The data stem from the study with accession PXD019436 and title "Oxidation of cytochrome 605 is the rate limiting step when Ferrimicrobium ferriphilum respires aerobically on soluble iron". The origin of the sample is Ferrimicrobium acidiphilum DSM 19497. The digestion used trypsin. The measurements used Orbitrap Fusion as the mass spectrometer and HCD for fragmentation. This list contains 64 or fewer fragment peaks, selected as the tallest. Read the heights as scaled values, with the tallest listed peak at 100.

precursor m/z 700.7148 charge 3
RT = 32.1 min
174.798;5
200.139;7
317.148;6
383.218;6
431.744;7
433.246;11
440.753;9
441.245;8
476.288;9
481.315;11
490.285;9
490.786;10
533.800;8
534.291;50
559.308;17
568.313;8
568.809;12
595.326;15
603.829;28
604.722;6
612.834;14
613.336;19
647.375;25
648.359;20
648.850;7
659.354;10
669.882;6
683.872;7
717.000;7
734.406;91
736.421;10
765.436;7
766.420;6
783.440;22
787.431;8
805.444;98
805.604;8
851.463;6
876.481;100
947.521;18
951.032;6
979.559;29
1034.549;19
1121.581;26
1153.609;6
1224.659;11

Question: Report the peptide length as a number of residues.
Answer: A total of 23 residues.

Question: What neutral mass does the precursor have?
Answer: 2099.123 Da, the result of (m/z minus 1.00728) times 3.

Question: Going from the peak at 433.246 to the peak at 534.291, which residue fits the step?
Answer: The gap equals 101.045 and corresponds to threonine (T), which has a residue mass of 101.048.

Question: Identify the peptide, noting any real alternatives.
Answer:
1. KAPALTNSPVSSAAASITTGGAK - firm, 99%

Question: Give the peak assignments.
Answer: 433.246 y5 | 534.291 y6 | 647.375 y7 | 734.406 y8 | 805.444 y9 | 876.481 y10 | 947.521 y11 | 1034.549 y12 | 1121.581 y13 | 659.354 y15++ | 200.139 b2 | 481.315 b5 | 783.440 b8 | 440.753 b9++ | 979.559 b10 | 490.285 b10++ | 533.800 b11++ | 1224.659 b13 | 612.834 b13++ | 648.359 b14++ | 683.872 b15++ | 787.431 y9-H2O | 765.436 b8-H2O | 766.420 b8-NH3 | 383.218 b8-H2O++ | 431.744 b9-H2O++ | 568.313 b12-H2O++ | 568.809 b12-NH3++ | 603.829 b13-H2O++ | 317.148 int. SSAA | 490.786 b10++ 13C | 613.336 b13++ 13C

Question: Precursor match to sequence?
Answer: Calculated m/z: 700.7147; error: +0.2 ppm.

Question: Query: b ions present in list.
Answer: b2, b5, b8, b9, b10, b11, b13, b14 and b15.

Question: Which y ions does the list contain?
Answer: y5, y6, y7, y8, y9, y10, y11, y12, y13 and y15.